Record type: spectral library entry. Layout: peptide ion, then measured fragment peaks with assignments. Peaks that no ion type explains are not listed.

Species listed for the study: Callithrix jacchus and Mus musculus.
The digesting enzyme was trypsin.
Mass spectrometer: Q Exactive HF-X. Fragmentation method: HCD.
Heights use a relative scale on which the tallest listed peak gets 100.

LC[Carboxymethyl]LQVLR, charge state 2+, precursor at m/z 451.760
86.097 : 100 immonium L/I,
247.110 : 31 a2+,
72.081 : 18 immonium V,
628.415 : 18 y5+,
175.119 : 10 y1+,
275.106 : 10 b2+,
515.326 : 10 y4+,
789.428 : 7 y6+,
387.270 : 6 y3+,
242.150 : 3 int LQ,
158.093 : 2 y1-NH3+,
498.303 : 2 y4-NH3+,
288.202 : 2 y2+
Match confidence: very strong

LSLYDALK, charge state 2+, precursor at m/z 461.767
86.097 : 100 immonium L/I,
129.102 : 17 y1-H2O+,
84.081 : 14 immonium K-NH3,
147.112 : 14 y1+,
130.086 : 10 y1-NH3+,
173.128 : 10 a2+,
201.123 : 9 b2+,
136.076 : 6 immonium Y,
809.438 : 4 y7+,
722.406 : 4 y6+,
609.322 : 4 y5+,
331.233 : 3 y3+,
260.197 : 3 y2+,
88.039 : 2 immonium D,
446.257 : 2 y4+,
350.135 : 2 int YDA
Match confidence: very strong